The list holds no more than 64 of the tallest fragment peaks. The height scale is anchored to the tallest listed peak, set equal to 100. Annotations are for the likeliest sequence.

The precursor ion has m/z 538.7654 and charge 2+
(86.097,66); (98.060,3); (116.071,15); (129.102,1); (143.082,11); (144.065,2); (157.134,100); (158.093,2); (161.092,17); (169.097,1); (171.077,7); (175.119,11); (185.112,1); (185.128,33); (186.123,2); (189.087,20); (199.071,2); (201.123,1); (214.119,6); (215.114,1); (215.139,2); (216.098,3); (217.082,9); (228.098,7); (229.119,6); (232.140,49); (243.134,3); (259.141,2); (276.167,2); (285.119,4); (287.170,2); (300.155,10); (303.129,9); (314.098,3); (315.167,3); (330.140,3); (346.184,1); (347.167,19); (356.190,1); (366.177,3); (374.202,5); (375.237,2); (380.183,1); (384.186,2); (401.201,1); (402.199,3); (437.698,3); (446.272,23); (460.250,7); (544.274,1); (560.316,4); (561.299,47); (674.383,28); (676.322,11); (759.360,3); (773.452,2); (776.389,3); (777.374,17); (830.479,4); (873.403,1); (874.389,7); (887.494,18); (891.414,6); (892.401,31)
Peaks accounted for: y1 (175.119); y2 (232.140); y3 (347.167); y4 (460.250); y5 (561.299); y6 (676.322); y7 (777.374); y8 (892.401); b2 (185.128); b3 (300.155); b4 (401.201); y1-NH3 (158.093); y2-NH3 (215.114); y3-NH3 (330.140); y5-NH3 (544.274); y7-H2O (759.360); y7-H2O^2+ (380.183); y8-H2O (874.389); y8-H2O^2+ (437.698); a2 (157.134); DT-CO internal (189.087); DT-H2O internal (199.071); LD-CO internal (201.123); TL internal (215.139); DT internal (217.082); LD internal (229.119); immonium L/I (86.097)
Likeliest peptide: ALDTDTLN(+0.98)GR
Estimated confidence: 0.99
Modified residues: deamidation on N8 | Elemental formula: C43H73N13O19 | Precursor mass error: +1.6 ppm | Cleavages seen: 8 of 9 | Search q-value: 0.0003 | Organism: Myxococcus xanthus | Order not shown by the fragments: A1-L2

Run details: Organism of origin: Myxococcus xanthus DK 1622. Recorded for this sample: strain: DK1622 derivative. Peptides were generated by digestion with trypsin. Mass spectrometer: Q Exactive.